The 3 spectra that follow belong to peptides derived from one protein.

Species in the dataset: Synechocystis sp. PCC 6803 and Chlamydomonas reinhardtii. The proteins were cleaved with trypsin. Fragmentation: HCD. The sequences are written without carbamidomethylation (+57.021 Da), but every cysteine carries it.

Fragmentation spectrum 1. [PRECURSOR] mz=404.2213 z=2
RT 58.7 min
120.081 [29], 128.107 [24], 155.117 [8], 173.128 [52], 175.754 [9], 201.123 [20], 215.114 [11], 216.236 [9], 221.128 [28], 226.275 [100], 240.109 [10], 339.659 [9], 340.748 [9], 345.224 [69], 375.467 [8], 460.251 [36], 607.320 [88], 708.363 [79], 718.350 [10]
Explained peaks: 345.224 is y3, 460.251 is y4, 607.320 is y5, 708.363 is y6, 201.123 is b2, 215.114 is y2-NH3, 173.128 is a2, 120.081 is Imm-F
Proposed sequence: VTFDIGR (secure)

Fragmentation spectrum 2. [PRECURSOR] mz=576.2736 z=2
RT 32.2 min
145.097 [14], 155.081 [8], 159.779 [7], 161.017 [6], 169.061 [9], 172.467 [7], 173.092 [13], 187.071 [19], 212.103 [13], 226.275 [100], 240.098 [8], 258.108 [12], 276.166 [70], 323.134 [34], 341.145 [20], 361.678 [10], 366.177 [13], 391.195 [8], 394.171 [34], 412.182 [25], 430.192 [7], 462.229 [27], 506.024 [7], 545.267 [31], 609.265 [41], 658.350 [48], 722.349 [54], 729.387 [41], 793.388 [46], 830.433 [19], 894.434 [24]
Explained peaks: 276.166 is y2, 391.195 is y3, 462.229 is y4, 609.265 is y5, 722.349 is y6, 361.678 is y6++, 793.388 is y7, 894.434 is y8, 187.071 is b2, 258.108 is b3, 430.192 is b5, 545.267 is y5-CH4SO, 658.350 is y6-CH4SO, 729.387 is y7-CH4SO, 830.433 is y8-CH4SO, 169.061 is b2-H2O, 240.098 is b3-H2O, 341.145 is b4-H2O, 412.182 is b5-H2O, 145.097 is AT-CO internal, 155.081 is AT-H2O internal, 173.092 is AT internal
Proposed sequence: EGATALM[Oxidation]ADTR (secure)

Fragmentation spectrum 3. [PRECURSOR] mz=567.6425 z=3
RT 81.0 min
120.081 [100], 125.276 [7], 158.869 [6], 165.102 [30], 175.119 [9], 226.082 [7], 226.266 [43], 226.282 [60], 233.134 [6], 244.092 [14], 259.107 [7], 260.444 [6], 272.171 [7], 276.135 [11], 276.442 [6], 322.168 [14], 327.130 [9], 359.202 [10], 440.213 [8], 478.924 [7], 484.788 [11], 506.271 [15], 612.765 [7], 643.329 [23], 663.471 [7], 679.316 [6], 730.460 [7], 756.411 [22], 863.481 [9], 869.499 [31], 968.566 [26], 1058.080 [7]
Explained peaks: 175.119 is y1, 272.171 is y2, 359.202 is y3, 506.271 is y4, 643.329 is y5, 322.168 is y5++, 756.411 is y6, 869.499 is y7, 968.566 is y8, 484.788 is y8++, 276.135 is b2, 259.107 is b2-NH3, 226.082 is NE-H2O internal, 244.092 is NE internal, 120.081 is Imm-F
Proposed sequence: FQNETIVLIHFSPR (secure)

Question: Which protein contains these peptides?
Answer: Metallo-beta-lactamase domain-containing protein (CHLRE_10g431400v5, A8IBA2, Chlamydomonas reinhardtii).

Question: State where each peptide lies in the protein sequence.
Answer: EGATALMADTR (42-52), VTFDIGR (82-88), FQNETIVLIHFSPR (292-305).

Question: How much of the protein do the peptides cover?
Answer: 32 of 335 residues; coverage 10%.